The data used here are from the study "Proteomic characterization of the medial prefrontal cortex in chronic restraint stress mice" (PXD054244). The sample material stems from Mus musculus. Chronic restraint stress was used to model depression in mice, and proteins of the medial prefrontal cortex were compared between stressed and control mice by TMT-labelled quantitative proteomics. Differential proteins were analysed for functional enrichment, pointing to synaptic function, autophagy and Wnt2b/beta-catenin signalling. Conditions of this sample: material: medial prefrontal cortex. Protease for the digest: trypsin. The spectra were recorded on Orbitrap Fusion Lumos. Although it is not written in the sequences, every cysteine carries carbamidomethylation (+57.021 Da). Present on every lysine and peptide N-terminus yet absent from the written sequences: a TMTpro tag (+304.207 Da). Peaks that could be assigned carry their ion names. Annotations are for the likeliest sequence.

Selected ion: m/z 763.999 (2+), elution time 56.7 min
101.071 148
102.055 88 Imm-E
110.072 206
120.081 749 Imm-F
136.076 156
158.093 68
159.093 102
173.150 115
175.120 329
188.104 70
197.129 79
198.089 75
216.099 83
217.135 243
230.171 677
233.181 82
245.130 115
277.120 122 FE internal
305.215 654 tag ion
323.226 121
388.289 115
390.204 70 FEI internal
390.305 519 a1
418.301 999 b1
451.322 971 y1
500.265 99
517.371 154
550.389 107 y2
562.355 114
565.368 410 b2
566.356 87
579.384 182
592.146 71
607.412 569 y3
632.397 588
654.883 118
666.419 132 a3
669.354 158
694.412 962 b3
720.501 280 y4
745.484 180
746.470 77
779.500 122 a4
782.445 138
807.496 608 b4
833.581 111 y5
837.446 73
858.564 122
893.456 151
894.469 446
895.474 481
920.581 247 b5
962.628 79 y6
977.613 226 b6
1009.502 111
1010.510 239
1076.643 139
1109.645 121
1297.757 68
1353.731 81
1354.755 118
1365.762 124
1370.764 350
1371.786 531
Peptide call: LFEIIGVK (prob. 0.99)
Chemical formula: C61[13C]14H125N11[15N]4O17; Explained intensity: 50%; Species: Mus musculus; Order not fixed by the main ion series: none